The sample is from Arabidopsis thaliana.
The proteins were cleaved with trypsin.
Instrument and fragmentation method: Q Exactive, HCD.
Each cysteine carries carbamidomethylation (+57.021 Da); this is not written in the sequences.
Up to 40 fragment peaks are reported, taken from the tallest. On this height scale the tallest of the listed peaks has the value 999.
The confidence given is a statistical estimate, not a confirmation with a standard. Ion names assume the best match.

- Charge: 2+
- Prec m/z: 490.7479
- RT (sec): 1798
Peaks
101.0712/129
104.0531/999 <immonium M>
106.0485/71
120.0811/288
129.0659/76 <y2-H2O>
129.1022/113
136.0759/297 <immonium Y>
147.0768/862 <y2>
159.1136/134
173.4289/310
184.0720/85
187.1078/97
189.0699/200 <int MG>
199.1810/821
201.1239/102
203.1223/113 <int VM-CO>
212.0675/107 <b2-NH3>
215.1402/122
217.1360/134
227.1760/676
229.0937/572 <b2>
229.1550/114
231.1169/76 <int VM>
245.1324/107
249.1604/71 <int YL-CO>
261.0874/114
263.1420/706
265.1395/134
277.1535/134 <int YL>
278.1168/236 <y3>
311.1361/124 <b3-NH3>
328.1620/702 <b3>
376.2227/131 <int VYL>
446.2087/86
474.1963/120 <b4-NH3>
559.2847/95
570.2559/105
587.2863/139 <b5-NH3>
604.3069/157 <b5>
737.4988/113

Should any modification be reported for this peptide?
Nope.

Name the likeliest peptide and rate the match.
NNVYLVMGA
ID confidence: 0.99

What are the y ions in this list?
y2 and y3.

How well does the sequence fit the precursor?
The m/z should be 490.7471 in theory, so the error is +1.6 ppm.